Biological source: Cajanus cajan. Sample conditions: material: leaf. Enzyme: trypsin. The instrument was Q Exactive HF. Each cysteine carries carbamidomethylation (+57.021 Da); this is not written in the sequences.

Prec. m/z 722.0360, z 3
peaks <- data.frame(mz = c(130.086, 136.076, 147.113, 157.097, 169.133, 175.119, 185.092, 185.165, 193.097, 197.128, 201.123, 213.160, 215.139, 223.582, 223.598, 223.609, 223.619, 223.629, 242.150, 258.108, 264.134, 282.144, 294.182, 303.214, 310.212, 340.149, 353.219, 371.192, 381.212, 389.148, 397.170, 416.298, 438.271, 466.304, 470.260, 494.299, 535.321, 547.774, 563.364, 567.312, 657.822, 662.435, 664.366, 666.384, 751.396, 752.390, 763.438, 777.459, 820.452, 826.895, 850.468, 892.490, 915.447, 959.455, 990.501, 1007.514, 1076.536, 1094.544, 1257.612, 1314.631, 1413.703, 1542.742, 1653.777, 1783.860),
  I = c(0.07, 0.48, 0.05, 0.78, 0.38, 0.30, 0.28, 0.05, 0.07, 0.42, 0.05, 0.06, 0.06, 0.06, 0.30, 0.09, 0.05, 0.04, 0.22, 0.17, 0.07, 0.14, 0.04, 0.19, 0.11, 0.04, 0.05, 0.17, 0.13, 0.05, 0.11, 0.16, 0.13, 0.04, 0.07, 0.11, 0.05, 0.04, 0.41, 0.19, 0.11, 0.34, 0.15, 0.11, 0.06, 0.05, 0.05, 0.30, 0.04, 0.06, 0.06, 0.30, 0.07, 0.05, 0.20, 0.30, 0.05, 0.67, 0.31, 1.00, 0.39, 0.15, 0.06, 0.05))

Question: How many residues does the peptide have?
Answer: 19 residues in total.

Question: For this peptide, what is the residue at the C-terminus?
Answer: Arginine, R.

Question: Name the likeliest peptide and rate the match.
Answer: SPPVLQEVGYSDDDVFIKR - 0.99

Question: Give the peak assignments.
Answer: y11 1314.631 | a2 157.097 | y9 1094.544 | Imm-Y 136.076 | int PV 197.128 | y4 563.364 | y12 1413.703 | int PV-CO 169.133 | y5 662.435 | y10 1257.612 | y6 777.459 | y1 175.119 | y7 892.490 | y8 1007.514 | b2 185.092 | int LQ 242.150 | y17^2+ 990.501 | int PVLQE 567.312 | y2 303.214 | int LQE 371.192 | int QE 258.108 | y3 416.298 | int PPVLQE 664.366 | y13 1542.742 | b3 282.144 | int PVLQ 438.271 | b4 381.212 | int PVL 310.212 | b5 494.299 | int PVLQEV 666.384 | y11^2+ 657.822 | int VLQE 470.260 | b3-H2O 264.134 | b7 751.396 | y14-NH3 1653.777 | y14-H2O^2+ 826.895 | b8 850.468 | int VL 213.160 | y15 1783.860 | int VL-CO 185.165 | a4 353.219 | int PPVLQ 535.321 | y9-H2O 1076.536 | int PPV 294.182 | a5 466.304 | y9^2+ 547.774

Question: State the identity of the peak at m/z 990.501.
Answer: m/z 990.501 corresponds to y17^2+, i.e. the last 17 residues (PVLQEVGYSDDDVFIKR), charge 2+.